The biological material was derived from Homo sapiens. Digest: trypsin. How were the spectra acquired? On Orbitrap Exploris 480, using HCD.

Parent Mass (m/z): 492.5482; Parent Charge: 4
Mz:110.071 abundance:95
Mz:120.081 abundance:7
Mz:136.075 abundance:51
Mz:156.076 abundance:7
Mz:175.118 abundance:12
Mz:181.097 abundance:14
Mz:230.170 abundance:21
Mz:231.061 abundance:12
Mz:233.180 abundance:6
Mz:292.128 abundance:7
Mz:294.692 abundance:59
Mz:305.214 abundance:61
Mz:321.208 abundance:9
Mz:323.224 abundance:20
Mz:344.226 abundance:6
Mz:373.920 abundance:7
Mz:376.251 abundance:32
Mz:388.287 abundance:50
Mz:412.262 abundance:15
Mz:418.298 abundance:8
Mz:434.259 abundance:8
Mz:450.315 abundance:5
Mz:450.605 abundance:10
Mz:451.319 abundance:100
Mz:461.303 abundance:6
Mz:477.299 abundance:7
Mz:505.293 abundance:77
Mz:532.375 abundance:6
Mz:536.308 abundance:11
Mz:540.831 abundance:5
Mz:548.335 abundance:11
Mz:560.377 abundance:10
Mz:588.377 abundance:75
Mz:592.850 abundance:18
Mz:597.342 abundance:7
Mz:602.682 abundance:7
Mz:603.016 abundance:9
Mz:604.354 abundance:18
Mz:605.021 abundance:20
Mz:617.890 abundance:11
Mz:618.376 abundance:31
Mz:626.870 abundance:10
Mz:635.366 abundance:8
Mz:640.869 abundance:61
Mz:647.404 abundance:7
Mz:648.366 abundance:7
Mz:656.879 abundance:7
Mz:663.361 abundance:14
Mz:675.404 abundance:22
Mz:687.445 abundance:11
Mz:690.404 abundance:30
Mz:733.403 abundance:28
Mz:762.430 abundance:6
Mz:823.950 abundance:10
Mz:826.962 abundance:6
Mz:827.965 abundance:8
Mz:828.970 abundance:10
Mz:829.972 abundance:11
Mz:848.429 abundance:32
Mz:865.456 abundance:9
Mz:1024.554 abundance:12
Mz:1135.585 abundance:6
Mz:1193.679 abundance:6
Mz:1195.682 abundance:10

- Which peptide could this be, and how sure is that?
  [TMTpro]-AELN[Deamidated]DK[TMTpro]VHK[TMTpro], 0.99

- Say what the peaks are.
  {"451.319": "y1", "588.377": "y2", "294.692": "y2^2+", "687.445": "y3", "344.226": "y3^2+", "560.377": "y4^2+", "373.920": "y4^3+", "617.890": "y5^2+", "412.262": "y5^3+", "675.404": "y6^2+", "450.605": "y6^3+", "376.251": "b1", "505.293": "b2", "618.376": "b3", "733.403": "b4", "848.429": "b5", "640.869": "b6^2+", "690.404": "b7^2+", "477.299": "a2", "231.061": "internal-N[Deamidated]D", "532.375": "internal-K[TMTpro]V", "548.335": "internal-DK[TMTpro]", "647.404": "internal-DK[TMTpro]V", "663.361": "internal-N[Deamidated]DK[TMTpro]", "762.430": "internal-N[Deamidated]DK[TMTpro]V", "110.071": "immonium H", "305.214": "tag ion"}

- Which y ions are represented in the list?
  y1, y2, y3, y4, y5 and y6.

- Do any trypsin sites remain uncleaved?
  The peptide has 1, after K6.

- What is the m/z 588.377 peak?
  Peak m/z 588.377 -> y2: the last 2 residues (HK), charge 1+.